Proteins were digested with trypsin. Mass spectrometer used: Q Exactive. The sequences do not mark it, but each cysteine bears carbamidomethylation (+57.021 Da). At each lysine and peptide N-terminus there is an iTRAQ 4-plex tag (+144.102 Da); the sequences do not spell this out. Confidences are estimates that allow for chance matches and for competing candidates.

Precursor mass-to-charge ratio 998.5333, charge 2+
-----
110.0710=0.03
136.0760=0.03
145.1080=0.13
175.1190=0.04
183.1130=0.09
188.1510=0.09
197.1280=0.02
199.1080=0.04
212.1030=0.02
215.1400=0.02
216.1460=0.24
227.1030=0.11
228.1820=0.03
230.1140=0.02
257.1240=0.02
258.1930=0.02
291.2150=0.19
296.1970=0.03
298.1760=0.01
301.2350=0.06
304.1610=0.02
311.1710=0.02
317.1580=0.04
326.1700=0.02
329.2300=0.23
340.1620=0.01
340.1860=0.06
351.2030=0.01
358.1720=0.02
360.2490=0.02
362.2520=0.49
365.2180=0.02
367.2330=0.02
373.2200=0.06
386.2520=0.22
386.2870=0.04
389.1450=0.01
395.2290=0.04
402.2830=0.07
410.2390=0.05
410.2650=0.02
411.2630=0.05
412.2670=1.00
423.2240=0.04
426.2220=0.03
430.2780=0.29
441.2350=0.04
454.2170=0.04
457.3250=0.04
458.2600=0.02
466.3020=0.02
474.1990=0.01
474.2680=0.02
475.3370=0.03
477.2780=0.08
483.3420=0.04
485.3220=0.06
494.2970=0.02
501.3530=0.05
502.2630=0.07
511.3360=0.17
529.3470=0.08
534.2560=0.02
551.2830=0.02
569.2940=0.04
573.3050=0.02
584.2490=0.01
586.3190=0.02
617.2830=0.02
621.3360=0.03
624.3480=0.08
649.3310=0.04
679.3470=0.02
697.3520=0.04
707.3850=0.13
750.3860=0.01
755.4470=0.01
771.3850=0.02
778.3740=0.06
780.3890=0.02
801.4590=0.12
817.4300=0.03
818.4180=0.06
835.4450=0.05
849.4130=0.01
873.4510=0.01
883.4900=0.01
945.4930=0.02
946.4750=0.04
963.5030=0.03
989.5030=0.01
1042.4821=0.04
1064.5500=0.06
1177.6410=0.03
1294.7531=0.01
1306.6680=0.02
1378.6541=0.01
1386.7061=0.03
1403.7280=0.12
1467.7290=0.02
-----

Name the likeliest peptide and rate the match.
1. ALTVPELTQQM[+15.9949]FDAK | high

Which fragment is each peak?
{"y1": 291.2150, "y2": 362.2520, "y3": 477.2780, "y4": 624.3480, "y5": 771.3850, "y11": 1467.7290, "b1": 216.1460, "b2": 329.2300, "b3": 430.2780, "b4": 529.3470, "b6": 755.4470, "y5-CH4SO": 707.3850, "y6-CH4SO": 835.4450, "y7-CH4SO": 963.5030, "y8-CH4SO": 1064.5500, "y9-CH4SO": 1177.6410, "y10-CH4SO": 1306.6680, "y11-CH4SO": 1403.7280, "b3-H2O": 412.2670, "b4-H2O": 511.3360, "a1": 188.1510, "a2": 301.2350, "a3": 402.2830, "a4": 501.3530, "internal-VP": 197.1280, "internal-PE-CO": 199.1080, "internal-TQ-H2O": 212.1030, "internal-LT": 215.1400, "internal-PE": 227.1030, "internal-TQ": 230.1140, "internal-QQ": 257.1240, "internal-TVP": 298.1760, "internal-VPE": 326.1700, "internal-TQQ-H2O": 340.1620, "internal-PEL": 340.1860, "internal-TQQ": 358.1720, "internal-LTVP": 411.2630, "internal-PELT": 441.2350, "internal-PELTQ": 569.2940, "internal-PELTQQ": 697.3520, "intact tag": 145.1080}

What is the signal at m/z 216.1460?
Peak m/z 216.1460 -> b1: the first residue (A), charge 1+.

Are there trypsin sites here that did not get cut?
No missed cleavages.

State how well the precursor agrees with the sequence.
The calculated m/z is 998.5368, so the error is -3.5 ppm.